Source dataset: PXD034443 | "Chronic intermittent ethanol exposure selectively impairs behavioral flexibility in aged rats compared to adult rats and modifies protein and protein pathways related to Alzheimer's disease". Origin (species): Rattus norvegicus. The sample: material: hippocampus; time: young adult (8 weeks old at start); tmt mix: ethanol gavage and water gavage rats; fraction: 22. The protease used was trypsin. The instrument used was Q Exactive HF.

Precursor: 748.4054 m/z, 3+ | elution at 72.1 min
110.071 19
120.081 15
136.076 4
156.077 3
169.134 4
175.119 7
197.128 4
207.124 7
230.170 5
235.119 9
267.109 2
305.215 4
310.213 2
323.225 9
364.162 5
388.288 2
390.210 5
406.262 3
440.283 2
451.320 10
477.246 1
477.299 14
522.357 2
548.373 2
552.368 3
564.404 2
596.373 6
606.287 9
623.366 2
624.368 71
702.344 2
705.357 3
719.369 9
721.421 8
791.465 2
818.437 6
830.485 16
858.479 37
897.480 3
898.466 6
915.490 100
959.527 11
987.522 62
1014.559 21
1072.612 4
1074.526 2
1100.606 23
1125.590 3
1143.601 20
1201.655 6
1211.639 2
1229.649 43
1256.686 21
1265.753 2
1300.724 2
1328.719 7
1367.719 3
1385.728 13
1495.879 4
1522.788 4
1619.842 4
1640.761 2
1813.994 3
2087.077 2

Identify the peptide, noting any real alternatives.
[+304.2071]-TAFPHELEVPVLSESQR
Probability: 0.99

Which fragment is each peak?
110.07 -> imm. H, 120.08 -> imm. F, 169.13 -> int VP-28, 175.12 -> y1, 197.13 -> int VP, 207.12 -> int PH-28, 235.12 -> int PH, 267.11 -> int HE, 305.22 -> tag ion, 310.21 -> int PVL, 364.16 -> int PHE, 390.21 -> y3, 406.26 -> b1, 477.25 -> int PHEL, 477.30 -> b2, 596.37 -> a3, 606.29 -> y5, 624.37 -> b3, 702.34 -> y6-17, 705.36 -> int PHELEV, 719.37 -> y6, 721.42 -> b4, 818.44 -> y7, 830.49 -> a5, 858.48 -> b5, 897.48 -> y8-18, 898.47 -> y8-17, 915.49 -> y8, 959.53 -> a6, 987.52 -> b6, 1014.56 -> y9, 1072.61 -> a7, 1100.61 -> b7, 1125.59 -> y10-18, 1143.60 -> y10, 1201.66 -> a8, 1211.64 -> b8-18, 1229.65 -> b8, 1256.69 -> y11, 1300.72 -> a9, 1328.72 -> b9, 1367.72 -> y12-18, 1385.73 -> y12, 1522.79 -> y13, 1619.84 -> y14

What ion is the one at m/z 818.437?
m/z 818.437 corresponds to y7, i.e. the last 7 residues (VLSESQR), charge 1+.

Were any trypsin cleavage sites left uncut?
Missed sites: 0.

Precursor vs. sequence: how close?
The m/z should be 748.4046 in theory, so the error is +1.1 ppm.